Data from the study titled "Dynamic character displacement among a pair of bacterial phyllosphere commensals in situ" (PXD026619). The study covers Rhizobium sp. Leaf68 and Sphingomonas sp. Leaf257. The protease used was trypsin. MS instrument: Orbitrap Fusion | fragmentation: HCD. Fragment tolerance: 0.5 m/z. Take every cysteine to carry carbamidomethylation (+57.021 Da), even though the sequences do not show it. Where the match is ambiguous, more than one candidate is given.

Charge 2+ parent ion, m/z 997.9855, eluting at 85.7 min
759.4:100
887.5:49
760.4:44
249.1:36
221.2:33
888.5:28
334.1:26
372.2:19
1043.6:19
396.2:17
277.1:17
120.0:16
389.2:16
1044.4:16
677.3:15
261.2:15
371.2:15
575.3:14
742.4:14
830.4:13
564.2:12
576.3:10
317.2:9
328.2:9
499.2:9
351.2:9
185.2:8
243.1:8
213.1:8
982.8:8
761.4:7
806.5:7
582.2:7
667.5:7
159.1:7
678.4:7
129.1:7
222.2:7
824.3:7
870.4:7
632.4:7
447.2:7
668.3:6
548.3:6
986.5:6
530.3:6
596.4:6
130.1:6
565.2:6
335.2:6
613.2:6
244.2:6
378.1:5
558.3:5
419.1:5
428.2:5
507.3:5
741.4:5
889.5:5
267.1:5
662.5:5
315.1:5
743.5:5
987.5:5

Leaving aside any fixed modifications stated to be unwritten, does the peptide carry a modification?
No.

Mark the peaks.
261.2 (y_2 +NK), 389.2 (y_3 +Q), 575.3 (y_4 +W), 759.4 (y_6 +PS), 830.4 (y_7 +A), 887.5 (y_8 +G), 986.5 (y_9 +V), 1043.6 (y_10 +G), 249.1 (b_2 +TF), 396.2 (b_3 +F), 582.2 (b_5 +EG), 824.3 (b_7 +LE), 129.1 (y_1-H2O), 243.1 (y_2-H2O), 371.2 (y_3-H2O), 372.2 (y_3-NH3), 558.3 (y_4-NH3), 741.4 (y_6-H2O), 742.4 (y_6-NH3), 870.4 (y_8-NH3), 378.1 (b_3-H2O), 507.3 (b_4-H2O), 564.2 (b_5-H2O), 677.3 (b_6-H2O), 806.5 (b_7-H2O), 221.2 (a_2), 120.0 (immonium F), 159.1 (immonium W), 565.2 (b_5-H2O M+1), 678.4 (b_6-H2O M+1), 743.5 (y_6-NH3 M+1), 760.4 (y_6 M+1), 888.5 (y_8 M+1), 1044.4 (y_10 M+1)

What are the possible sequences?
TFFEGLEQGVGAPSWQNK, probability 99%

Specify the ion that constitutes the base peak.
m/z 759.4 = y_6; the last 6 residues (PSWQNK), charge 1+.

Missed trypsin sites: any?
Missed sites: 0.

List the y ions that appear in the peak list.
y2, y3, y4, y6, y7, y8, y9 and y10.

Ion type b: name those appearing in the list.
b2, b3, b5 and b7.